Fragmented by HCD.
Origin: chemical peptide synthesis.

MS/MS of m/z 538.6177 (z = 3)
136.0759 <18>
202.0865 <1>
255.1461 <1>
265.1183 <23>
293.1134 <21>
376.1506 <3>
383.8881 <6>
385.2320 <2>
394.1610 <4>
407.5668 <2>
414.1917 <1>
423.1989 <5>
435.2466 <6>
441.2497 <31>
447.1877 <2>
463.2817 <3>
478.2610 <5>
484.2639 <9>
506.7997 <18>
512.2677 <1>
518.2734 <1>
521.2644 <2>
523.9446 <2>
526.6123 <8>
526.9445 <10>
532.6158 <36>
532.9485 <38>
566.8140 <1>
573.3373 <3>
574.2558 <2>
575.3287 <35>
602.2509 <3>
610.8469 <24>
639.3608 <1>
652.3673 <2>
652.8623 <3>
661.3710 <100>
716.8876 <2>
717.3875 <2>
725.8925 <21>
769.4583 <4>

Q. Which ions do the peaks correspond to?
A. Y immonium 136.0759 | y2-NH3 255.1461 | a2 265.1183 | b2 293.1134 | b3-H2O 376.1506 | y7^2+ 385.2320 | b3 394.1610 | y11^3+ 407.5668 | b7-H2O^2+ 414.1917 | b7^2+ 423.1989 | y12^3+ 441.2497 | b4-H2O 447.1877 | y8^2+ 463.2817 | y13^3+ 484.2639 | y9^2+ 506.7997 | b9^2+ 521.2644 | precursor-H2O^3+ 532.6158 | precursor-NH3^3+ 532.9485 | y10-NH3^2+ 566.8140 | y5 573.3373 | y10^2+ 575.3287 | y11^2+ 610.8469 | y12-H2O^2+ 652.3673 | y12-NH3^2+ 652.8623 | y12^2+ 661.3710 | y13-H2O^2+ 716.8876 | y13-H2O^2+ isotope 717.3875 | y13^2+ 725.8925 | y7 769.4583

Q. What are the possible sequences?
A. YETAHSRPVTLSPR [99%]